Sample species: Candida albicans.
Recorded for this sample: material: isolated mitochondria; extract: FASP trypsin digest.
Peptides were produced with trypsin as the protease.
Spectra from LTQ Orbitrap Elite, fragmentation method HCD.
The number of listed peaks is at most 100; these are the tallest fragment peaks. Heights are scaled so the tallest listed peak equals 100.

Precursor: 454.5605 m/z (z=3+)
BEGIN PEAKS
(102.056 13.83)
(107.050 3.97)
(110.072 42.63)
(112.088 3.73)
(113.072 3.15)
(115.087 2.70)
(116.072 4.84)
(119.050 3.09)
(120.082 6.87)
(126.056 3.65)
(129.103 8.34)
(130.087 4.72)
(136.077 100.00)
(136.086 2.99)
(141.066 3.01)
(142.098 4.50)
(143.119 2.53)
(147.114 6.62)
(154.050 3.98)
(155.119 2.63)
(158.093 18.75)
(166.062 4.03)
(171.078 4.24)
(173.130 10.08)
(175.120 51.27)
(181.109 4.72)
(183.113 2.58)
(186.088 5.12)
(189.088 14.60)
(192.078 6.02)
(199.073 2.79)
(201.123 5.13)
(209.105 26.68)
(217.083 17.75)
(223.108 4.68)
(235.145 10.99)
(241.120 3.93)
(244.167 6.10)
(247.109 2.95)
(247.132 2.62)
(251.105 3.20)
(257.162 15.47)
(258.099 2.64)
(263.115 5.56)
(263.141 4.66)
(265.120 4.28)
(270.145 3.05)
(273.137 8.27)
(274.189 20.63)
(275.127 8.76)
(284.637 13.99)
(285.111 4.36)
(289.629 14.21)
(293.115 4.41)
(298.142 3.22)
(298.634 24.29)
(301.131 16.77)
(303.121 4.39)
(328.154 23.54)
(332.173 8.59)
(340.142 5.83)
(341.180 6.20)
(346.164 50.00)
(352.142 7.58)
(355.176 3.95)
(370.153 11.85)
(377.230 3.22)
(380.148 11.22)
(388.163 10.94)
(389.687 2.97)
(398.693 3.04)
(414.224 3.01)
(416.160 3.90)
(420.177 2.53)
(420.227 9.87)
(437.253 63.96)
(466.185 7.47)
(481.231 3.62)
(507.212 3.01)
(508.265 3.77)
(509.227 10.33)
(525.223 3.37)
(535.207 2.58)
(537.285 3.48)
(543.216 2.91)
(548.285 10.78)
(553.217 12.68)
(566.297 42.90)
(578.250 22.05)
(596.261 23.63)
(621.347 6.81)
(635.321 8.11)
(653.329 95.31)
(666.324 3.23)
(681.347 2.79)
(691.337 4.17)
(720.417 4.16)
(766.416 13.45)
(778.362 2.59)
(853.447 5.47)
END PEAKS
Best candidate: AHHYSLSEYVR
Conf.: 0.99
Elemental formula: C61H88N18O18
Monoisotopic mass: 1360.6524 Da
Explained intensity: 79%
Backbone bonds with an ion: 9 of 10
Observed mass: 1360.660 Da
Explained peaks: Imm-E = 102.06; Imm-H = 110.07; Imm-R-NH3 = 112.09; Imm-Y = 136.08; y1-NH3 = 158.09; internal-SL-CO = 173.13; y1 = 175.12; a2 = 181.11; internal-SL-H2O = 183.11; internal-SE-CO = 189.09; internal-SE-H2O = 199.07; internal-SL = 201.12; b2 = 209.11; internal-SE = 217.08; internal-YS-CO = 223.11; internal-YV-CO = 235.15; internal-HH-CO = 247.13; internal-YS = 251.11; y2-NH3 = 257.16; internal-YV = 263.14; internal-EY-CO = 265.12; internal-HY-CO = 273.14; y2 = 274.19; internal-HH = 275.13; b5-H2O++ = 289.63; internal-EY = 293.12; b5++ = 298.63; internal-HY = 301.13; b3-H2O = 328.15; b3 = 346.16; b6++ = 355.18; internal-HYS-H2O = 370.15; internal-SEY = 380.15; internal-HYS = 388.16; b7-H2O++ = 389.69; b7++ = 398.69; y3-NH3 = 420.23; y3 = 437.25; a4 = 481.23; b4 = 509.23; internal-HHYS = 525.22; y4-H2O = 548.29; y4 = 566.30; b5-H2O = 578.25; b5 = 596.26; y5-H2O = 635.32; y5 = 653.33; b6-H2O = 691.34; y6 = 766.42; b7-H2O = 778.36; y7 = 853.45